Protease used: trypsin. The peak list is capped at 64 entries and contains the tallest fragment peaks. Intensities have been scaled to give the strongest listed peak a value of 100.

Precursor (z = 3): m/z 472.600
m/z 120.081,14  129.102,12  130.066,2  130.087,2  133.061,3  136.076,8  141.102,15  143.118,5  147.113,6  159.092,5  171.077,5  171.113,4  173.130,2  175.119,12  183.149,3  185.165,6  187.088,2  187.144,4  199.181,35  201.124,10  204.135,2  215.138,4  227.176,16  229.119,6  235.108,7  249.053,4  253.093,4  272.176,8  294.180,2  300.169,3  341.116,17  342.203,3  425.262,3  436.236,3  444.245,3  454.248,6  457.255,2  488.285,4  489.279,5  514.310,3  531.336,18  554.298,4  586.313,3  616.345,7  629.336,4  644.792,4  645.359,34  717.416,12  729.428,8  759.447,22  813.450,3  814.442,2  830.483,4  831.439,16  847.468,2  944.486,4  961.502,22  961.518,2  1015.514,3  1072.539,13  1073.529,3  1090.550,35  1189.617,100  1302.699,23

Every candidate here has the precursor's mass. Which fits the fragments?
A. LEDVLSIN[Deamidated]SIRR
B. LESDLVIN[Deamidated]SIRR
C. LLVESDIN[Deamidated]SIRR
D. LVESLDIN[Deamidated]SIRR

C, which is LLVESDIN[Deamidated]SIRR. Matched b and y fragment ions: 4 for A, 4 for B, 8 for C and 5 for D.

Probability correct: 0.99
Fragment matches: 1189.617 y10 | 199.181 a2 | 1090.550 y9 | 1302.699 y11 | 961.502 y8 | 759.447 y6 | 531.336 y4 | 227.176 b2 | 1072.539 y9-18 | 175.119 y1 | 201.124 internal SI | 229.119 internal VE | 944.486 y8-17 | 629.336 y5-17 | 1073.529 y9-17 | 342.203 internal LVE | 514.310 y4-17 | 586.313 y10-18^2 | 173.130 internal SI-28